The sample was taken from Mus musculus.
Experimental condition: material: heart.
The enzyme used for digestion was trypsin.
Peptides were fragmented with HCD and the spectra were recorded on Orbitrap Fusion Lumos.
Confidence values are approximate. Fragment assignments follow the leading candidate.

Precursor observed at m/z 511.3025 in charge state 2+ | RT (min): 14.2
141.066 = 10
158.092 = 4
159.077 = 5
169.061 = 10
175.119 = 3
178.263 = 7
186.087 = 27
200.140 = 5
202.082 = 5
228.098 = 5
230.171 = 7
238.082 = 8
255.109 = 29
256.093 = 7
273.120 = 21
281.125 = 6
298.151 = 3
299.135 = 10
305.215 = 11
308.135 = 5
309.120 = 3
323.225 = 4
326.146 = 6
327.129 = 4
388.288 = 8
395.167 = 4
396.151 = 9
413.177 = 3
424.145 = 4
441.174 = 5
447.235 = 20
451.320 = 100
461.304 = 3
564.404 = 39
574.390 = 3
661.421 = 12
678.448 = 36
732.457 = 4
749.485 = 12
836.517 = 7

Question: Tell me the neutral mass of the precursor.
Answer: Result 1020.590 Da; calc: (m/z − 1.00728) × 2.

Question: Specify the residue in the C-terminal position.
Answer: K (lysine).

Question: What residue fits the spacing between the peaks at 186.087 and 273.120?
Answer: The gap equals 87.033 and corresponds to serine (S), which has a residue mass of 87.032.

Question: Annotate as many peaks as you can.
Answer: 451.320 y1 | 564.404 y2 | 678.448 y3 | 749.485 y4 | 836.517 y5 | 186.087 b2 | 273.120 b3 | 661.421 y3-NH3 | 732.457 y4-NH3 | 169.061 b2-NH3 | 255.109 b3-H2O | 256.093 b3-NH3 | 326.146 b4-H2O | 327.129 b4-NH3 | 441.174 b5-NH3 | 158.092 a2 | 141.066 int(SA-H2O) | 159.077 int(SA) | 202.082 int(NS) | 305.215 intact tag

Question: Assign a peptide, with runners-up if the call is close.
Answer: ANSANLK[TMTpro]
Conf.: very strong

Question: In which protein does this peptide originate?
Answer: Glucose-6-phosphate isomerase (Gpi, P06745), residues 19 to 25 (not unique: other genes encoding it, 1).

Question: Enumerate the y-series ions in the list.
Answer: y1, y2, y3, y4 and y5.

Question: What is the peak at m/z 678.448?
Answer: The m/z 678.448 peak is y3, meaning the last 3 residues (NLK), charge 1+.

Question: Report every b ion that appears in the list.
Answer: b2 and b3.